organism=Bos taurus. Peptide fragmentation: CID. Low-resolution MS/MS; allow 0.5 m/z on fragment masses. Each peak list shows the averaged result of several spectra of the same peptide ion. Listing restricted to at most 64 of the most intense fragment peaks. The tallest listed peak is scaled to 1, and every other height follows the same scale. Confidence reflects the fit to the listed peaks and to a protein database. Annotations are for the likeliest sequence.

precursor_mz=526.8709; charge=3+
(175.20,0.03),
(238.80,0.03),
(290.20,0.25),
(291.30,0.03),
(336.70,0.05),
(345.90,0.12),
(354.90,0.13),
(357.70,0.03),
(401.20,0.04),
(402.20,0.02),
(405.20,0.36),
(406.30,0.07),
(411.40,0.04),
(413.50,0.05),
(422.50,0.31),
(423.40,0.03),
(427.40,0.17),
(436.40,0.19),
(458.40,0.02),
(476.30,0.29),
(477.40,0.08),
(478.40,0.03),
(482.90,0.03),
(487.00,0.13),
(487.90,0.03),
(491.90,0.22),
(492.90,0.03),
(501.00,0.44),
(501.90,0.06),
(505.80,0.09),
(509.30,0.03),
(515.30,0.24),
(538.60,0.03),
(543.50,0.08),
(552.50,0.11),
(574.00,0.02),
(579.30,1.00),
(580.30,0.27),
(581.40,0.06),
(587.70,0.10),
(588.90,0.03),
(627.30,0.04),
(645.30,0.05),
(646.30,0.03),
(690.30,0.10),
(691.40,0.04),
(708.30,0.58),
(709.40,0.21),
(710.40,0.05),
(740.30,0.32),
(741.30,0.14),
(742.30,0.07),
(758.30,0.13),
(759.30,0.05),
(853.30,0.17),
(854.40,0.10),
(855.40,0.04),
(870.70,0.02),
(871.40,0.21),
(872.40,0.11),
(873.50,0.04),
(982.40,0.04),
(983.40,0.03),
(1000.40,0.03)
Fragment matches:
y5: 579.30
y6: 708.30
b9^2: 501.00
y3: 405.20
b7-H2O: 740.30
y4: 476.30
y5 iso1: 580.30
y2: 290.20
b9-H2O^2: 491.90
y6 iso1: 709.40
b8: 871.40
b8^2: 436.40
b8-H2O^2: 427.40
b7-H2O iso1: 741.30
b7: 758.30
y6^2: 354.90
b10^2: 552.50
b8 iso1: 872.40
y6-H2O: 690.30
b11^2: 587.70
y4 iso1: 477.40
y3 iso1: 406.30
b7 iso1: 759.30
b9-H2O: 982.40
y7^2: 411.40
b6-H2O: 627.30
y6-H2O iso1: 691.40
b9: 1000.40
y4^2: 238.80
y1: 175.20
b9-H2O iso1: 983.40
Likeliest peptide: ECCHGDLLECADDR
P(correct): 0.99
Modified residues: none; Monoisotopic mass: 1577.5909 Da; Explained intensity: 73%; Cleavages seen: 7 of 13; Stretches of unproven order: E1-L7